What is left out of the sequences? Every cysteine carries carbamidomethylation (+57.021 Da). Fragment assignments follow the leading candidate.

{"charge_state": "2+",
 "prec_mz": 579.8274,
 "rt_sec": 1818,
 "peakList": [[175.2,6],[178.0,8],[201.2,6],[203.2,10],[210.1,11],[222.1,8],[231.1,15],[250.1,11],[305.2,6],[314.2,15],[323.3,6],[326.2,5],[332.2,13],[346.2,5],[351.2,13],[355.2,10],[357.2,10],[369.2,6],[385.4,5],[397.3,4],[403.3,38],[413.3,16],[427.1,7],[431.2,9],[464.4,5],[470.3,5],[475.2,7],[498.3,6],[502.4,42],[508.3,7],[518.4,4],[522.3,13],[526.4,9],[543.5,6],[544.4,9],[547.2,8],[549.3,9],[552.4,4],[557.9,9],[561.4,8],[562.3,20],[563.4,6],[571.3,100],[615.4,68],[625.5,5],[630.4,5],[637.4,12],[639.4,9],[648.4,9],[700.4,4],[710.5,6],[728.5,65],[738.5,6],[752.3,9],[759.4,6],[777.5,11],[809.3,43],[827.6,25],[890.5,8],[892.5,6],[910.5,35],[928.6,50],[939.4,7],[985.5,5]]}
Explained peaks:
y1 175.2
a2 203.2
b2 231.1
b3-H2O 314.2
b3 332.2
y4 346.2
y5 403.3
b4-H2O 413.3
b4 431.2
y6 502.4
b5-H2O 526.4
b5 544.4
y7 615.4
b6-H2O 639.4
y8 728.5
b7-H2O 738.5
y9 827.6
y10 928.6
Top candidate: TETVLLVGGGGR
Match probability: 0.99
Calculated monoisotopic mass: 1157.6404 Da | Precursor mass error: -0.2 ppm | Bond coverage: 8 of 11

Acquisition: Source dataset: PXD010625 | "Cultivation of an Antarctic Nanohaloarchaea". The protease here was trypsin. What were the spectra measured on? Orbitrap Fusion Lumos. Fragment masses are of low resolution, good to about 0.5 m/z.